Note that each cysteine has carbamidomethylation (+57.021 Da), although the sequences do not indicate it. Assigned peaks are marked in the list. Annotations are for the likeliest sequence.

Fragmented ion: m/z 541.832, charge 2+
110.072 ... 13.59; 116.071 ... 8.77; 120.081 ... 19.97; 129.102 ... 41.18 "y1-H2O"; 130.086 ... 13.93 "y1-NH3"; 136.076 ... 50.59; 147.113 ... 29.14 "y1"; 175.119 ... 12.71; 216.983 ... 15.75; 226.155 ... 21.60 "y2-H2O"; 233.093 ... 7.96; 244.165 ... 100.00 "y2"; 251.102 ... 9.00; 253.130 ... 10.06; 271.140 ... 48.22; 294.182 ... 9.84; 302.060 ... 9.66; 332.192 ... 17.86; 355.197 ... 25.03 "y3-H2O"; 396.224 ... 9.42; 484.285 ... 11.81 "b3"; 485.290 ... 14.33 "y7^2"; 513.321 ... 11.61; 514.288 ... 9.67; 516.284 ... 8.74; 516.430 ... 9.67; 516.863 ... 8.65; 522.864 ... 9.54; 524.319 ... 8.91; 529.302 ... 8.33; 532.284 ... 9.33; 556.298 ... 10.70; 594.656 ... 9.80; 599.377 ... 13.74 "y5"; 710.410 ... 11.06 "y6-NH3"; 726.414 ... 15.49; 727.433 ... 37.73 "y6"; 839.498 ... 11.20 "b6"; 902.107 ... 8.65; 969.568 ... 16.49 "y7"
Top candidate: IK[+114.0429]QLLEPK
Match probability: 99%
Matched intensity: 48%; Bond coverage: 5 of 7; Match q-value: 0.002; Protein: 60s ribosomal protein l20 (A0A0F7SYB0); Protein positions: 180-187; Taxon: Phaffia rhodozyma; Measured neutral mass: 1081.649 Da; Termini: one end was not made by the enzyme

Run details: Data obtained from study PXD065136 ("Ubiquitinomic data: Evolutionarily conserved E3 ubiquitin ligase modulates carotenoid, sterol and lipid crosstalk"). Sample from Phaffia rhodozyma. Experimental condition: strain: CBS 6938; material: cells; time: 12 h culture; extract: K-ε-GG ubiquitin remnant peptide enrichment. enzyme=trypsin. Which instrument and fragmentation? Q Exactive HF-X and HCD.